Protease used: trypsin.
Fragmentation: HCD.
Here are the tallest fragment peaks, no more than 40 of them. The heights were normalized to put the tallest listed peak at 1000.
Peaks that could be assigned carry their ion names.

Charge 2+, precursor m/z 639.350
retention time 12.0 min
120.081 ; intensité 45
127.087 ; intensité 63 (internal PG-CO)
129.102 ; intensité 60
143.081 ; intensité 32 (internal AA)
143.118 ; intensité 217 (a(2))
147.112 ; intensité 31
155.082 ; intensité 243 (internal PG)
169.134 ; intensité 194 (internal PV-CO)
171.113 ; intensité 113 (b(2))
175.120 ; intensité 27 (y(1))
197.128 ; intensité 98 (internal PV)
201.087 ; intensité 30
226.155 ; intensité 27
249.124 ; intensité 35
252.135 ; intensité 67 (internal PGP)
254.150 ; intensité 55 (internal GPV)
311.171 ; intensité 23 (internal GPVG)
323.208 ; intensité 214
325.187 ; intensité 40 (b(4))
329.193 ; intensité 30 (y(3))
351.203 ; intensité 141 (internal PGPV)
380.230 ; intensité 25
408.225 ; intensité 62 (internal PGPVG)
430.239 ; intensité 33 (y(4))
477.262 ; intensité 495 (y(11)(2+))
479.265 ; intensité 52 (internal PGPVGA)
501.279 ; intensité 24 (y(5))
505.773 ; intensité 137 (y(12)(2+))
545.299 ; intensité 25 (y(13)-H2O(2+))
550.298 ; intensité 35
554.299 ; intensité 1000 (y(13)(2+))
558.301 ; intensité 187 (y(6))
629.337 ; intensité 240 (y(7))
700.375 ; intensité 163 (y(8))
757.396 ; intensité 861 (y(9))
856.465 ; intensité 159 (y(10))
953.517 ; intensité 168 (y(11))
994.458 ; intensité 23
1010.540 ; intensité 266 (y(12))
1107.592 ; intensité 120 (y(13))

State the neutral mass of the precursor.
From (m/z − 1.00728) × 2 we get 1276.685 Da.

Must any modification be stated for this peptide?
None.

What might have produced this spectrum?
GIPGPVGAAGATGPR
Posterior probability: 0.99
Could also be: n/a

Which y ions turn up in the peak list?
y1, y3, y4, y5, y6, y7, y8, y9, y10, y11, y12 and y13.

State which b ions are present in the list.
b2 and b4.